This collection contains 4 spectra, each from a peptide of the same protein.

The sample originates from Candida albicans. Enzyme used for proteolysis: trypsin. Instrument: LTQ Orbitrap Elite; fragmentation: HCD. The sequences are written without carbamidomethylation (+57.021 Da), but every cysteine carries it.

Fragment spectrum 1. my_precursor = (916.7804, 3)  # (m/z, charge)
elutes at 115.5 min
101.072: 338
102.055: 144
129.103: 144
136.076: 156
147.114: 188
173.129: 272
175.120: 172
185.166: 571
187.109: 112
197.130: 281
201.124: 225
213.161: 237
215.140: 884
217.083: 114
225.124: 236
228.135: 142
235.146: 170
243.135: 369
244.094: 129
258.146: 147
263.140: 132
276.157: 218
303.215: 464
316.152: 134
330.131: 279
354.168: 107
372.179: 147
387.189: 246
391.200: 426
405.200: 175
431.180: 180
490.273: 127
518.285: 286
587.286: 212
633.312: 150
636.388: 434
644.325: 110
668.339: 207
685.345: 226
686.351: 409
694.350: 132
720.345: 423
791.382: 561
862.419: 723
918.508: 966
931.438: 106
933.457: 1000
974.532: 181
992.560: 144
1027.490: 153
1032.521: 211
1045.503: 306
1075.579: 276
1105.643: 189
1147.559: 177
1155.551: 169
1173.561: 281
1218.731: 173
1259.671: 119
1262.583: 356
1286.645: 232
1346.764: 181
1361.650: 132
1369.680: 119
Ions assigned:
immonium Q	101.072
a1	102.055
y1-H2O	129.103
y1	147.114
internal TV-CO	173.129
internal TV	201.124
a2	215.140
internal ES	217.083
b2-H2O	225.124
b2	243.135
internal DQ	244.094
y2-H2O	258.146
y2	276.157
internal TVD	316.152
internal VDD	330.131
b3-H2O	354.168
b3	372.179
y3-H2O	387.189
y3	405.200
internal TVDD	431.180
y4	518.285
b10++	587.286
y5	633.312
b6-H2O	668.339
b12-H2O++	685.345
b6	686.351
b12++	694.350
y6	720.345
y7	791.382
y8	862.419
y9	933.457
b9-H2O	1027.490
y10	1032.521
b9	1045.503
y11	1147.559
b10-H2O	1155.551
b10	1173.561
y12	1262.583
b11	1286.645
y13	1361.650
b12-H2O	1369.680
Peptide candidates:
#1 EIESARPFDQLTVDDVAAASDLEEK | 99%

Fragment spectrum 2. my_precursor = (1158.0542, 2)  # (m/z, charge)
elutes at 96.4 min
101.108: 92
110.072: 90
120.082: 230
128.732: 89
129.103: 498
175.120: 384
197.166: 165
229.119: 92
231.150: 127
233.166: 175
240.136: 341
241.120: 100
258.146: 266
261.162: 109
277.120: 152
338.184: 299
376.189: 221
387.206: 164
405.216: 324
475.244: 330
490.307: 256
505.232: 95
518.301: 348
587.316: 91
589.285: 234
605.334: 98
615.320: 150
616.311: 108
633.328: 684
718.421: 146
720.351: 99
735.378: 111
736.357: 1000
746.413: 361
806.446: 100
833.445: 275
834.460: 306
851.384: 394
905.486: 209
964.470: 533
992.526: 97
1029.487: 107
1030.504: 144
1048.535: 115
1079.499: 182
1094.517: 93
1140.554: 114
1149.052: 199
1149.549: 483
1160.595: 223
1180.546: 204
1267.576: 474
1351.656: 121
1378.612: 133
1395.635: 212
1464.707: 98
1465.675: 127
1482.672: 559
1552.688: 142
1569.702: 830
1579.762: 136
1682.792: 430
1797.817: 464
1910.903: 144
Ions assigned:
a1	101.108
immonium H	110.072
immonium F	120.082
y1	175.120
internal ID	229.119
internal FI-CO	233.166
b2-H2O	240.136
b2-NH3	241.120
b2	258.146
internal FI	261.162
internal EF	277.120
y2	338.184
internal FID	376.189
b3-H2O	387.206
b3	405.216
y3	475.244
a4	490.307
internal EFID	505.232
b4	518.301
y4	589.285
a5	605.334
b5-H2O	615.320
b5	633.328
a6	718.421
y5	736.357
b6	746.413
b7	833.445
y6	851.384
y7	964.470
y17++	1029.487
b9	1048.535
y8	1079.499
parent-H2O++	1149.052
parent-NH3++	1149.549
y9	1180.546
y10	1267.576
b12	1351.656
y11-NH3	1378.612
y11	1395.635
y12	1482.672
y13-NH3	1552.688
y13	1569.702
b14	1579.762
y14	1682.792
y15	1797.817
y16	1910.903
Peptide candidates:
#1 KEFIDLSSQSTDIDFNHYR | 99%

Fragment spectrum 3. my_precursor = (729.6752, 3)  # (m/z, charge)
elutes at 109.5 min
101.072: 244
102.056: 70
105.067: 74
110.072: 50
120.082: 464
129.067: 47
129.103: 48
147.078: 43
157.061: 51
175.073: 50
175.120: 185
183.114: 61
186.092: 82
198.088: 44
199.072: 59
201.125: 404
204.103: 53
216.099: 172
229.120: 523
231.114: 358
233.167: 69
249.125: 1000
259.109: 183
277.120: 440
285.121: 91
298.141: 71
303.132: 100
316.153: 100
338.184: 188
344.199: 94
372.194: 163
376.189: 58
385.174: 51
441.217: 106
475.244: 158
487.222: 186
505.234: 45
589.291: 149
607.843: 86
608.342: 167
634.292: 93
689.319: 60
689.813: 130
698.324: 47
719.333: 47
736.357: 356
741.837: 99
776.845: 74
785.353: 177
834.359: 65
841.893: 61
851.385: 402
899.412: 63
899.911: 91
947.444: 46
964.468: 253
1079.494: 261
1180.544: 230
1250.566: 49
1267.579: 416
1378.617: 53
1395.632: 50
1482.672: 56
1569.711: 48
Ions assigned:
immonium Q	101.072
a1	102.056
immonium H	110.072
immonium F	120.082
internal SS-CO	147.078
internal SS-H2O	157.061
internal SS	175.073
y1	175.120
internal LS-H2O	183.114
internal SQ-H2O	198.088
internal LS	201.125
internal SQ	216.099
internal ID	229.120
a2	249.125
b2-H2O	259.109
b2	277.120
internal SSQ-H2O	285.121
internal DLS-H2O	298.141
internal SSQ	303.132
internal DLS	316.153
y2	338.184
b3-H2O	372.194
internal FID	376.189
y3	475.244
b4-H2O	487.222
b4	505.234
y4	589.291
y10++	634.292
y11-H2O++	689.319
y11-NH3++	689.813
y11++	698.324
y5-NH3	719.333
y5	736.357
y12++	741.837
y13-NH3++	776.845
y13++	785.353
y6-NH3	834.359
y14++	841.893
y6	851.385
y15++	899.412
y15++ isotope	899.911
y7-NH3	947.444
y7	964.468
y8	1079.494
y9	1180.544
y10	1267.579
y11-NH3	1378.617
y11	1395.632
y12	1482.672
y13	1569.711
Peptide candidates:
#1 EFIDLSSQSTDIDFNHYR | 99%

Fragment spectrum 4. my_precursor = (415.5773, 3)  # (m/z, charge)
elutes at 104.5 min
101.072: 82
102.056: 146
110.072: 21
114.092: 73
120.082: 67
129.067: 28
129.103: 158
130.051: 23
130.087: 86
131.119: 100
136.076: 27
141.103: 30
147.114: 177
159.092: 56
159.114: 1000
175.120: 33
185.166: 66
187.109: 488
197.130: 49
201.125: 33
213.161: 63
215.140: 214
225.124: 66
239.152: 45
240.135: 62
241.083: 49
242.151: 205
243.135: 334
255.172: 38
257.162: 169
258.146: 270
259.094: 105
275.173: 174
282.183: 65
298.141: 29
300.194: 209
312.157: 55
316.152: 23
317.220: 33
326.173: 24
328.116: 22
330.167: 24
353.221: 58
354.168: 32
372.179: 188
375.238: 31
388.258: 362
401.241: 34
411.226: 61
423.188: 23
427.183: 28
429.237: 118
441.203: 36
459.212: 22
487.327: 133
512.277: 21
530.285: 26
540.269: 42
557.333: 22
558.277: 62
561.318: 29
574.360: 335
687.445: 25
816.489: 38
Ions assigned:
immonium Q	101.072
immonium E	102.056
y1-H2O	129.103
y1-NH3	130.087
y1	147.114
a2	159.114
internal VL-CO	185.166
b2	187.109
internal IS	201.125
internal VL	213.161
internal LE-CO	215.140
internal LE-H2O	225.124
internal EE-H2O	241.083
internal LQ	242.151
internal LE	243.135
y2-H2O	257.162
y2-NH3	258.146
internal EE	259.094
y2	275.173
b3-H2O	282.183
b3	300.194
internal EIS-H2O	312.157
internal EIS	330.167
internal LEE-H2O	354.168
internal LEE	372.179
y3	388.258
a4	401.241
b4-H2O	411.226
b4	429.237
internal EEIS	459.212
y4	487.327
a5	530.285
b5-H2O	540.269
y5-NH3	557.333
b5	558.277
y5	574.360
y6	687.445
y7	816.489
Peptide candidates:
#1 SVLEEISVLQK | 99%

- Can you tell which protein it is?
  ATP synthase subunit d, mitochondrial (ATP7, Q59PV8).

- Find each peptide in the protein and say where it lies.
  KEFIDLSSQSTDIDFNHYR (43-61), EFIDLSSQSTDIDFNHYR (44-61), SVLEEISVLQK (111-121), EIESARPFDQLTVDDVAAASDLEEK (125-149).

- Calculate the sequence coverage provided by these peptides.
  55 of 174 amino acid residues (32%).